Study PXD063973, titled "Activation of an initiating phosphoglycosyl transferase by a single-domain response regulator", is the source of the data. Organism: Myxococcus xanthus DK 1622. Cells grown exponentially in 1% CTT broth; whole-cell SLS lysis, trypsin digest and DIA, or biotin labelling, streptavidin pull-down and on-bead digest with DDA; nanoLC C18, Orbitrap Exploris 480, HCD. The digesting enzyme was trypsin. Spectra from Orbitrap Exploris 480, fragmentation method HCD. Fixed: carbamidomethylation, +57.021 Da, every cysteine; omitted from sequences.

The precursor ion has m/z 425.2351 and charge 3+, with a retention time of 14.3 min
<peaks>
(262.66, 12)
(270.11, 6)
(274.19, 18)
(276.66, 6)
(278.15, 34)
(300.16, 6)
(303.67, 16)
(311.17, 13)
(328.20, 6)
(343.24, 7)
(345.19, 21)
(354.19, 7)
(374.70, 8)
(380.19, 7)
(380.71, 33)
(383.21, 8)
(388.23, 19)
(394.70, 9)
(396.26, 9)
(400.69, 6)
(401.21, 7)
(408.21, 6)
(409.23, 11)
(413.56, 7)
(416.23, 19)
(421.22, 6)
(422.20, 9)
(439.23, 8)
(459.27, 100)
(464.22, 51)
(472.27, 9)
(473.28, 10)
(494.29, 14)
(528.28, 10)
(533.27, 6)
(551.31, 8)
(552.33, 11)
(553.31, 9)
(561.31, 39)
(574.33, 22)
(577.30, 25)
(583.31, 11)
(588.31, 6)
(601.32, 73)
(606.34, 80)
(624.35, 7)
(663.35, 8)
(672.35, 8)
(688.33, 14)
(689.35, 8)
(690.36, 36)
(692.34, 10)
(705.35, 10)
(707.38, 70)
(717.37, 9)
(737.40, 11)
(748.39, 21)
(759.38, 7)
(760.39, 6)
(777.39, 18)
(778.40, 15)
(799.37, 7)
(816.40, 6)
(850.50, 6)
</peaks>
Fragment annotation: y2 +MK (278.15) | y4 +GE (464.22) | y5 +L (577.30) | y6 +Q (705.35) | b3 +QKA (328.20) | y6-NH3 (688.33) | y7-NH3 (816.40) | b3-NH3 (311.17) | b5-NH3^2+ (276.66)
Proposed peptides:
- QKAIQQLGEMK 99%
Matched intensity: 15%
Bond coverage: 5 of 10
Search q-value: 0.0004
Protein's organism: Myxococcus xanthus
Residues whose order the peaks leave open: Q1-A3, I4-Q5, G8-E9, M10-K11